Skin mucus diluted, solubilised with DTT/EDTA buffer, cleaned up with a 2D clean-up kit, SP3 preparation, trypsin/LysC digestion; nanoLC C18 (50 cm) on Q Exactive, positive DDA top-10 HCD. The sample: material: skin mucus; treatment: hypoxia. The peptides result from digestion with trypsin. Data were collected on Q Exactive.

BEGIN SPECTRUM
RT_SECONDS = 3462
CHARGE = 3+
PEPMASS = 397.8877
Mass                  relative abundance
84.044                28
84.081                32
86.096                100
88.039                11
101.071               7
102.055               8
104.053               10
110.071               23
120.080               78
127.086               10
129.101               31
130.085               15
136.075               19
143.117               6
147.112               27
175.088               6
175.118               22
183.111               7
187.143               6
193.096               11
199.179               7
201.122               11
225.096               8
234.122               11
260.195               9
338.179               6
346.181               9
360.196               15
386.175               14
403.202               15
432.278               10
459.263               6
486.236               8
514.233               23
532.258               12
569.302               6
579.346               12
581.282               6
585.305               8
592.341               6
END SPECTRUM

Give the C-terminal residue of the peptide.
K, lysine.

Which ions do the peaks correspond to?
{"y1+ +K": 147.112, "y2+ +L": 260.195, "y4+ +AT": 432.278, "y5+ +F": 579.346, "b4+": 386.175, "b5+ +Q": 514.233, "y1-H2O+": 129.101, "y1-NH3+": 130.085, "a5+": 486.236, "imm Q-NH3": 84.044, "imm K-NH3": 84.081, "imm L/I": 86.096, "imm D": 88.039, "imm Q": 101.071, "imm F": 120.080}

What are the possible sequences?
RDGGQVFATLK
Probability: 99%

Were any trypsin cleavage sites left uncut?
It contains 1, located after R1.

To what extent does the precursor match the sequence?
Compared with the calculated m/z (397.8875), the error amounts to +0.4 ppm.

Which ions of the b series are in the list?
b4 and b5.

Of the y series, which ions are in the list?
y1, y2, y4 and y5.